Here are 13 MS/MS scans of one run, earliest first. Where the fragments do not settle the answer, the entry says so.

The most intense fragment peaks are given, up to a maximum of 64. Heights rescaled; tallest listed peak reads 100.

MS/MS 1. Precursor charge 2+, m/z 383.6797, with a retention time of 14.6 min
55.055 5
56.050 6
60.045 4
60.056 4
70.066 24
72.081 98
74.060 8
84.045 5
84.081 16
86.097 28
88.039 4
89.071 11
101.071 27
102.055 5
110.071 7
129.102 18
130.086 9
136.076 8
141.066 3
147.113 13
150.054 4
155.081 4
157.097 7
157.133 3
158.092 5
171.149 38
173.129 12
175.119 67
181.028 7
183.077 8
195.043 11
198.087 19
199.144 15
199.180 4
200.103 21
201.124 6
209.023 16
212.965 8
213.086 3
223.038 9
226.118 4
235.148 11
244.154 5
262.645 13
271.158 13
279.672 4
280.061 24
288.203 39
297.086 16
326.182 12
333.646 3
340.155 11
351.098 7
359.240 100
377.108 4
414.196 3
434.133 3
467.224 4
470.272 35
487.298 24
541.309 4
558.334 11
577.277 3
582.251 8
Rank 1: GC(+47.98)AQALR, probable, 90%
Ions assigned:
y1 175.119
y2 288.203
y3 359.240
y4 487.298
y4++ 244.154
y5 558.334
y5++ 279.672
b2 209.023
b3 280.061
y1-NH3 158.092
y4-NH3 470.272
y5-NH3 541.309
y5-NH3++ 271.158
a2 181.028
internal C(+47.98)A-CO 195.043
internal AQ 200.103
internal C(+47.98)A 223.038
internal C(+47.98)AQ 351.098
Imm-Q-NH3 84.045
Imm-L/I 86.097
Imm-Q 101.071

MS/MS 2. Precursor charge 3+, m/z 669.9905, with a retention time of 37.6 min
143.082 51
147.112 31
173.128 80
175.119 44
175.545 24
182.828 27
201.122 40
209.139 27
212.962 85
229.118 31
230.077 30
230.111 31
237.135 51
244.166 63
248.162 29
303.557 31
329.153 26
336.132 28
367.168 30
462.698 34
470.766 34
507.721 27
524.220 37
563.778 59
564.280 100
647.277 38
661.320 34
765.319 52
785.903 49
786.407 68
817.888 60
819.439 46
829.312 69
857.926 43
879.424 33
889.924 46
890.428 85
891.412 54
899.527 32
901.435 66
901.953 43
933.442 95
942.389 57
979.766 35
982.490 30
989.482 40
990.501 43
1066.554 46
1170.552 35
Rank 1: AASGSPARPATVLGTM(+15.99)EM(+31.99)GR, unlikely, 35%
Ions assigned:
y1 175.119
y4 524.220
y5++ 336.132
y7 829.312
y8 942.389
y15++ 817.888
y17++ 889.924
y18++ 933.442
b2 143.082
b3 230.111
b12 1066.554
y7-CH4SO 765.319
y8-H2O++ 462.698
y15-CH4SO++ 785.903
y17-CH4SO++ 857.926
y18-CH4SO++ 901.435
y15-CH4SO++ iso1 786.407
y17++ iso1 890.428

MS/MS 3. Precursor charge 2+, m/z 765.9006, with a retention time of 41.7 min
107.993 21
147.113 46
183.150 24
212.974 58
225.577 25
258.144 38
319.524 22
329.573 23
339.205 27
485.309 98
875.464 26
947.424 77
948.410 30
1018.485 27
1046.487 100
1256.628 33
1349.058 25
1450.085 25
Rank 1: RVM(+31.99)VDANEVPIQK, unlikely, 35%
Ions assigned:
y1 147.113
y4 485.309
b8 947.424
b9 1046.487
b11 1256.628
y2-NH3 258.144
internal PIQ 339.205

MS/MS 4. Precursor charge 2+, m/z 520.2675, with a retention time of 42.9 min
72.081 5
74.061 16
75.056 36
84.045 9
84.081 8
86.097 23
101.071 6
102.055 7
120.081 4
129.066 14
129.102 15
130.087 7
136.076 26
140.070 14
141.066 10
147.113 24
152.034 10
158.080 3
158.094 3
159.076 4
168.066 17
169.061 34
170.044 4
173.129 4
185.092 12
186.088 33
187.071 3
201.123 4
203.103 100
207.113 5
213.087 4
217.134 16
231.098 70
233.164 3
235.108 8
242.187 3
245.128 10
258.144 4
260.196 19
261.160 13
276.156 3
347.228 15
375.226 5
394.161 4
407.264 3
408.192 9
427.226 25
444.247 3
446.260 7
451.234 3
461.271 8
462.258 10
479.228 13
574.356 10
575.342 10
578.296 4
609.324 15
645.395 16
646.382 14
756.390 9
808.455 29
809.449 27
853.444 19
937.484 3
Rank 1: TEYALN(+0.98)SIK, probable, 90%; alternatively TEYALNSIK as its M+1 isotope, unlikely, 5%
Ions assigned for the leading candidate:
y1 147.113
y2 260.196
y3 347.228
y4 462.258
y5 575.342
y6 646.382
y7 809.449
b2 231.098
b3 394.161
y1-H2O 129.102
y1-NH3 130.087
y2-H2O 242.187
y4-H2O 444.247
b2-H2O 213.087
a1 74.061
a2 203.103
internal SI-CO 173.129
internal SI 201.123
internal YA-CO 207.113
internal YA 235.108
Imm-E-H2O 84.045
Imm-K-NH3 84.081
Imm-L/I 86.097
Imm-E 102.055
Imm-Y 136.076

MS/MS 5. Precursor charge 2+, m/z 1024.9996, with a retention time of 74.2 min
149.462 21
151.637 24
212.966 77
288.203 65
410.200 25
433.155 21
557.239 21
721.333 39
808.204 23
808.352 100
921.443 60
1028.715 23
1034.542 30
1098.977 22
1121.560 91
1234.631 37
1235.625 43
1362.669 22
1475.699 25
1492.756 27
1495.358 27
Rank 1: GELGAEEQLSLISGC(+71.04)SDLR as its M+1 isotope, probable, 85%
Ions assigned:
y2 288.203
y6 721.333
y7 808.352
y8 921.443
y9 1034.542
y10 1121.560
y11 1234.631
b5-H2O 410.200
y11 iso1 1235.625

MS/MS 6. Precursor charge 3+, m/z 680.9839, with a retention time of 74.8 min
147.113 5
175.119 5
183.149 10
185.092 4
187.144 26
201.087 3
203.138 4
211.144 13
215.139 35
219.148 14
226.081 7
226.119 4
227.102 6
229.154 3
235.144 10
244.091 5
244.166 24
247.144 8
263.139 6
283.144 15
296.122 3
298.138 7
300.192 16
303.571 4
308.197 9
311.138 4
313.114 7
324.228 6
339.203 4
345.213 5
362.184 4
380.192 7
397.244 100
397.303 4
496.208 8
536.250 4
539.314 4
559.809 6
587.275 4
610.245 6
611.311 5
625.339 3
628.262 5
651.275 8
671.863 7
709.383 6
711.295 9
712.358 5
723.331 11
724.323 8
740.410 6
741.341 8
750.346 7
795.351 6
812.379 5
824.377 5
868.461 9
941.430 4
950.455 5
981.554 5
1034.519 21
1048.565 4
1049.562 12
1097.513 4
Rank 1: ENSPEALAETASESPMPPLA, confident, 99%
Ions assigned:
y2 203.138
y3 300.192
y4 397.244
y6 625.339
y7 712.358
b2 244.091
b6 628.262
b7 741.341
b8 812.379
b9 941.430
b2-H2O 226.081
b3-H2O 313.114
b6-H2O 610.245
b7-H2O 723.331
b7-NH3 724.323
b8-NH3 795.351
internal PEA 298.138
internal PPL 308.197

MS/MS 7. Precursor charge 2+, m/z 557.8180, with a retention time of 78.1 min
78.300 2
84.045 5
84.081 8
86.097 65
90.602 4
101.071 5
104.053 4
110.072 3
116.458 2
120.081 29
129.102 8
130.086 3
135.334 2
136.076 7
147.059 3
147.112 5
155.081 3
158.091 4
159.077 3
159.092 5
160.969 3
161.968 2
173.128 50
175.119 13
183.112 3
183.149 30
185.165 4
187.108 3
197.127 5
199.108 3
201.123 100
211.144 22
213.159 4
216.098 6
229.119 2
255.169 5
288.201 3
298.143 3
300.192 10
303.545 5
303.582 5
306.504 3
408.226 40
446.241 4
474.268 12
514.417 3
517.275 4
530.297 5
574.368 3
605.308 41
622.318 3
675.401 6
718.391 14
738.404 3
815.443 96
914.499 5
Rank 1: SLVPLMGE(+14.02)VR, likely, 75%
Ions assigned:
y1 175.119
y4 474.268
y5 605.308
y6 718.391
y7 815.443
y7++ 408.226
b2 201.123
b3 300.192
y1-NH3 158.091
b2-H2O 183.112
a2 173.128
internal PL-CO 183.149
internal LV-CO 185.165
internal VP 197.127
internal PL 211.144
internal LV 213.159
Imm-L/I 86.097
Imm-M 104.053

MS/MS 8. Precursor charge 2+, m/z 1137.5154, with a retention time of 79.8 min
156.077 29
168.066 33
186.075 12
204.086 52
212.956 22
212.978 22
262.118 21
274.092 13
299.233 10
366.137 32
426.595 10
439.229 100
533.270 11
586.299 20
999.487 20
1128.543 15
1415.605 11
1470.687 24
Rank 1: GGFLGEDQGDVAEDGQLFPSVH, probable, 90%
Ions assigned:
y1 156.077
y4 439.229
y5 586.299
y9 999.487
y10 1128.543
y14 1470.687
b3 262.118

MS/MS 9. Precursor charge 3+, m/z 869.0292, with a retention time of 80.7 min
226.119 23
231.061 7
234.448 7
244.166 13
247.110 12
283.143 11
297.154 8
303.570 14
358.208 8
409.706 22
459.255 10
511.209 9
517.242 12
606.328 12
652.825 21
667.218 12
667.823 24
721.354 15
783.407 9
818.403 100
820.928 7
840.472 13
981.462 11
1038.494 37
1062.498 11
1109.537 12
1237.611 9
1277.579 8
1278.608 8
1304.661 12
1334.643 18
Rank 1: DGSDYEGWC(+71.04)WPGAAGYPDFTNPK as its M+1 isotope, confident, 99%
Ions assigned:
y2 244.166
y3 358.208
y4 459.255
y5 606.328
y6 721.354
y7 818.403
y7++ 409.706
y8 981.462
y9 1038.494
y10 1109.537
y13 1334.643
y13++ 667.823
b6 667.218
internal PGA 226.119
internal PGAA 297.154
internal PGAAGY 517.242

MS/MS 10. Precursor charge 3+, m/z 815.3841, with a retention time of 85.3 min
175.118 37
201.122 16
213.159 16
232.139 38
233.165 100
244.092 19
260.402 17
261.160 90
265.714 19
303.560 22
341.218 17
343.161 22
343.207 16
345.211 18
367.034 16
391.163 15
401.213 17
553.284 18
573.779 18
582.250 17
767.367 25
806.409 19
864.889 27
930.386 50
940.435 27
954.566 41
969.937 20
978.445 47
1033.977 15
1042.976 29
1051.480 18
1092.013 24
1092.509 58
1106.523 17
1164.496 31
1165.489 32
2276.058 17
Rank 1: FLVENILAN(+0.98)HQSFPNEENDGR, possible, 55%; alternatively FLVENILANHQ(+0.98)SFPNEENDGR, unlikely, 25%; alternatively FLVEN(+0.98)ILANHQSFPNEENDGR, unlikely, 5%
Ions assigned for the leading candidate:
y1 175.118
y2 232.139
y8 930.386
y10 1164.496
y15++ 864.889
y17++ 978.445
y18++ 1042.976
y19++ 1092.509
b2 261.160
b14++ 806.409
y17-NH3++ 969.937
y18-H2O++ 1033.977
a2 233.165
internal LV 213.159
internal EN 244.092
internal NIL 341.218
internal VEN 343.161

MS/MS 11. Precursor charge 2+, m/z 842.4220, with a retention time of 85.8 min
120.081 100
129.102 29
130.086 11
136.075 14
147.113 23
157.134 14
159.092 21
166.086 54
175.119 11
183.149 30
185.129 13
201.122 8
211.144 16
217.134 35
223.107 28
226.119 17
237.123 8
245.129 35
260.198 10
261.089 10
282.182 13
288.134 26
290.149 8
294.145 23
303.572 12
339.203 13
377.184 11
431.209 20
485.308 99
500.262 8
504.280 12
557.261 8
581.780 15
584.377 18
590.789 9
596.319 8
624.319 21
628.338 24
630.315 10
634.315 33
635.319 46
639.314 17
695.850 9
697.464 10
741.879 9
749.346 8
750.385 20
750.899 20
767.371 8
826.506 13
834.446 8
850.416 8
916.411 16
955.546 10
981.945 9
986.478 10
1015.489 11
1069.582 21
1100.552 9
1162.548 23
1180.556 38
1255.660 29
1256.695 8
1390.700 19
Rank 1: MELLHPLGSDSPIAGF, confident, 99%
Ions assigned:
y1 166.086
y2 223.107
y3 294.145
y5 504.280
b2 261.089
b5 624.319
b7 834.446
b11 1180.556
b11++ 590.789
b12++ 639.314
b13 1390.700
b13++ 695.850
b11-H2O 1162.548
b11-H2O++ 581.780
b12-H2O++ 630.315
a5 596.319
internal PIA 282.182
internal PIAG 339.203
Imm-F 120.081

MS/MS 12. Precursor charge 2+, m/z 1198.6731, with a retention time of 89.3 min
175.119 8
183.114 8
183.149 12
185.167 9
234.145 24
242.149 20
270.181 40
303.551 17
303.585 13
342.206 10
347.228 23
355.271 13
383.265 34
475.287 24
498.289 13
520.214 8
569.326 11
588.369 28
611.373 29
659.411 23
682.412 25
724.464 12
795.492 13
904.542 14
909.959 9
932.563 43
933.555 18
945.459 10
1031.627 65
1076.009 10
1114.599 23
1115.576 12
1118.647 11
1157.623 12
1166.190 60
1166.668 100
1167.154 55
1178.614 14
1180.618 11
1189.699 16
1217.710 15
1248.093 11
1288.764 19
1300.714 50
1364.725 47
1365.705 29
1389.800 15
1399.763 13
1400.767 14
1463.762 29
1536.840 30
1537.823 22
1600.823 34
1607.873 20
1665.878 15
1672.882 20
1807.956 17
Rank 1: LGVIIDLAHVSVATM(+15.99)EAALQLSK as its M+1 isotope, confident, 99%
Ions assigned:
y2 234.145
y3 347.228
y4 475.287
y5 588.369
y6 659.411
y11 1178.614
y13 1364.725
y14 1463.762
y15 1600.823
b3 270.181
b4 383.265
b6 611.373
b7 724.464
b8 795.492
b9 932.563
b10 1031.627
b11 1118.647
b12 1217.710
b13 1288.764
b14 1389.800
b15 1536.840
b16 1665.878
b18 1807.956
y11-CH4SO 1114.599
y13-CH4SO 1300.714
y16-CH4SO 1607.873
a4 355.271
internal LQ 242.149

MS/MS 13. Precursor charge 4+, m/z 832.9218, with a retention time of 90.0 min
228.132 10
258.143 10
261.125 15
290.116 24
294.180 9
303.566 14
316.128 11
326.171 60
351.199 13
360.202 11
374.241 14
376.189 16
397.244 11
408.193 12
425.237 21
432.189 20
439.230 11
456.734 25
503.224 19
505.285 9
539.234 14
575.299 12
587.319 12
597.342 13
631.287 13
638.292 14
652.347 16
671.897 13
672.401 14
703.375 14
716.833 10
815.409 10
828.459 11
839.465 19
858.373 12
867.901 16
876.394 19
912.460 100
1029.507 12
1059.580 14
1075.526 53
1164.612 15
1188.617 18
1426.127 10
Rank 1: AAM(+15.99)AAAQSGTPGPVFVELPLDVLYPYFMVQK as its M+2 isotope, probable, 90%
Ions assigned:
y3 374.241
y4 505.285
y5 652.347
y6 815.409
y7 912.460
y7++ 456.734
y8 1075.526
y9 1188.617
b3 290.116
b5 432.189
b6 503.224
b7 631.287
b10 876.394
y2-NH3 258.143
b6-CH4SO 439.230
b10-H2O 858.373
internal VQ 228.132
internal YP 261.125
internal PLD 326.171
internal FVE 376.189
internal PYF 408.193
internal PLDV 425.237
internal PYFM 539.234
internal PGPVFV 597.342

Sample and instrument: The specimen is from Bos taurus. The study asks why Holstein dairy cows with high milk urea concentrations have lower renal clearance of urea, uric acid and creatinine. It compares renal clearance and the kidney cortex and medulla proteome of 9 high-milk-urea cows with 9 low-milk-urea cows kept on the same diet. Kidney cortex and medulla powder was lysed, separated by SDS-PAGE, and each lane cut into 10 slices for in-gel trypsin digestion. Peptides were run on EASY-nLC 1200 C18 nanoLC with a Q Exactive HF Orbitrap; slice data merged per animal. Experimental condition: strain: German Holstein; material: kidney cortex and medulla; medium: total mixed ration, 15% crude protein. Proteins were subjected to digestion with trypsin. Spectrometer: Q Exactive HF.